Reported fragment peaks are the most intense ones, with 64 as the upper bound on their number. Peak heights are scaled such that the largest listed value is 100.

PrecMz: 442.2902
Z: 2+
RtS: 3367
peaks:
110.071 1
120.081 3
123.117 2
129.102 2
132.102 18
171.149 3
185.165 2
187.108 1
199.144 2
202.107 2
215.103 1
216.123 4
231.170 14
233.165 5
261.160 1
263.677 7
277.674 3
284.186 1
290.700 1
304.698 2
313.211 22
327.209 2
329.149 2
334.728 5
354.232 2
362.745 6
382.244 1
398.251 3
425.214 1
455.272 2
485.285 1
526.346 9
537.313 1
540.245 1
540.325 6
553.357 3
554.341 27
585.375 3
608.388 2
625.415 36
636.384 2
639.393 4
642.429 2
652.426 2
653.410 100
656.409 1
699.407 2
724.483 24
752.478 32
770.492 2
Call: LQRGVVVL 50% / IQRGVVVI 50%
Fragment ions for the leading candidate:
132.102  y_1
231.170  y_2
642.429  y_6
770.492  y_7
398.251  b_3
455.272  b_4
554.341  b_5
277.674  b_5(2+)
653.410  b_6
327.209  b_6(2+)
752.478  b_7
537.313  b_5-17
636.384  b_6-17
526.346  a_5
625.415  a_6
724.483  a_7
171.149  internal VV-28
199.144  internal VV

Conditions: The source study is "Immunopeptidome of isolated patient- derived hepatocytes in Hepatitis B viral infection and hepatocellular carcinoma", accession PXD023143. Sample from Homo sapiens. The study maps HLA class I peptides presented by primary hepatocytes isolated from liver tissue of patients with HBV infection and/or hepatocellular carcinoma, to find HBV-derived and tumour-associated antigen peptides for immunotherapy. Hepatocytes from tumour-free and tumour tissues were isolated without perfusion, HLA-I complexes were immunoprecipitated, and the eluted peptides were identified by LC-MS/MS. Recorded for this sample: extract: HLA-I bound peptides (immunoprecipitation). Take into account that no protease digestion was applied to these peptides. Fragment spectra were generated by HCD and measured on Orbitrap Fusion Lumos.